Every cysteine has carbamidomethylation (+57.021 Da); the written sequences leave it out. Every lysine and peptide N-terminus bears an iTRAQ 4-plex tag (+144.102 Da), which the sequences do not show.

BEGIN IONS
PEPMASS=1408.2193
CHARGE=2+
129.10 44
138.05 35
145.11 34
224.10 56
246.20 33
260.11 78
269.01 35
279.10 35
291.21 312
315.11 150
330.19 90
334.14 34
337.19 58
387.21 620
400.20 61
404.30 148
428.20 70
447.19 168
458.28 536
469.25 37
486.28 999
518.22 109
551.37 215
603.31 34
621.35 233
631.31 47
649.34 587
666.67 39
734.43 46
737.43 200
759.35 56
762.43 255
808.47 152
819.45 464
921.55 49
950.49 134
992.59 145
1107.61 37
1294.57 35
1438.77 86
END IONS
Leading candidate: GQGVYLGMPGCLPAYDALAGEFIK
ID confidence: secure
Mods: only the fixed ones
Elemental formula: C123[13C]6H199N29[15N]2O35S2
Theoretical neutral mass: 2814.4328 Da
Error: -3.1 ppm
Cleavages seen: 16 of 23
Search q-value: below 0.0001
Organism: Mus musculus
Neutral mass: 2814.424 Da
Assigned peaks:
* 145.11 = whole tag
* 279.10 = internal YD
* 291.21 = y1
* 315.11 = internal PGC
* 330.19 = b2
* 334.14 = internal GEF
* 387.21 = b3
* 404.30 = y2
* 428.20 = internal PGCL
* 447.19 = internal PAYD
* 458.28 = a4
* 469.25 = b4-NH3
* 486.28 = b4
* 518.22 = internal PAYDA
* 551.37 = y3
* 621.35 = a5
* 649.34 = b5
* 734.43 = a6
* 737.43 = y5
* 762.43 = b6
* 808.47 = y6
* 819.45 = b7
* 921.55 = y7
* 950.49 = b8
* 992.59 = y8
* 1107.61 = y9
* 1438.77 = y12

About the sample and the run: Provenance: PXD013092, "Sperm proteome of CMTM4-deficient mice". This sample is of Mus musculus origin. The digestion used trypsin. Data were collected on Q Exactive.